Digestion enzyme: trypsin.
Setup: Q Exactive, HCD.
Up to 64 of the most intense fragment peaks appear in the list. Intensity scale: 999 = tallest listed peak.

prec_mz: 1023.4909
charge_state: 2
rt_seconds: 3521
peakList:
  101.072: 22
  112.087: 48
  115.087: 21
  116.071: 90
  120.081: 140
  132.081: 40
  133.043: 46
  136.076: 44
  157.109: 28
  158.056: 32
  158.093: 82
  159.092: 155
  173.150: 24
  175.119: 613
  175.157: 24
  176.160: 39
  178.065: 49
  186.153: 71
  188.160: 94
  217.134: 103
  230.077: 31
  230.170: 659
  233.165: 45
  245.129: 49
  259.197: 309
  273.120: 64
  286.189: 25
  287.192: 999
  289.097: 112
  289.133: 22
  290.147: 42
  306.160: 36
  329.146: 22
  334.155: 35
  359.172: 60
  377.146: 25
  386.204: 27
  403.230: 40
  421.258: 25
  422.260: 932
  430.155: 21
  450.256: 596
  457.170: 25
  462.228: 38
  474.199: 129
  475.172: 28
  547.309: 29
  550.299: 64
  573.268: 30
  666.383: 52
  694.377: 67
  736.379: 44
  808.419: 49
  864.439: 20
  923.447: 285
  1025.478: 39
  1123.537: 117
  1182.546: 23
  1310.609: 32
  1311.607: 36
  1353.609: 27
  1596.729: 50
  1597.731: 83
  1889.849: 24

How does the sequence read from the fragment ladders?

A neutral mass of 2044.967 Da follows from the precursor at m/z 1023.4909 with charge 2+.

y series, read from the C-terminus, starting from water plus a proton (19.018):
y1 175.119: +156.101 = R
y2 290.147: +115.028 = D
y3 403.230: +113.083 = L/I
y4 550.299: +147.069 = F
y5 736.379: +186.080 = W
y6 864.439: +128.060 = Q
y8 1123.537: +259.098 = a mass that would fit C(+57.02) + V, or M + Q
y? 1596.729: +473.192 = a gap that this step does not resolve
Last y -> MH+ (whole peptide): 449.25 = a mass that would fit G + Y, after taking off the terminal +229.16

In the b series, reading runs from the N-terminus and begins at a proton (1.007):
b1 287.192: +286.185 = G with the terminal +229.16
b2 450.256: +163.064 = Y
b3 547.309: +97.053 = P
b4 694.377: +147.068 = F
b5 808.419: +114.042 = N
b6 923.447: +115.028 = D
b8 1182.546: +259.099 = a mass that would fit C(+57.02) + V, or M + Q
b9 1310.609: +128.063 = Q

From these steps alone: [+229.1629]-GYPFND<259.099>QWFLDR. Any L could be I.

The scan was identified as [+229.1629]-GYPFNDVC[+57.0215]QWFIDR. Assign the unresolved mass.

259.099: VC[+57.0215], 259.099 by calculation
Peptide mass: 2044.967 Da (calculated).

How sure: almost certain, 99%
Fragment annotation: 101.072 is Imm-Q, 112.087 is Imm-R-NH3, 120.081 is Imm-F, 133.043 is Imm-C(cam), 136.076 is Imm-Y, 157.109 is y1-H2O, 158.093 is y1-NH3, 159.092 is Imm-W, 175.119 is y1, 217.134 is internal-PF-CO, 230.077 is internal-ND, 230.170 is intact tag, 245.129 is internal-PF, 259.197 is a1, 273.120 is y2-NH3, 287.192 is b1, 289.097 is internal-C[+57.0215]Q, 290.147 is y2, 306.160 is internal-WF-CO, 329.146 is internal-NDV, 334.155 is internal-WF, 359.172 is internal-PFN, 377.146 is internal-FND, 386.204 is y3-NH3, 403.230 is y3, 422.260 is a2, 450.256 is b2, 474.199 is internal-PFND, 547.309 is b3, 550.299 is y4, 573.268 is internal-PFNDV, 666.383 is a4, 694.377 is b4, 736.379 is y5, 808.419 is b5, 864.439 is y6, 923.447 is b6, 1123.537 is y8, 1182.546 is b8, 1310.609 is b9, 1311.607 is b9 13C, 1596.729 is y12, 1597.731 is y12 13C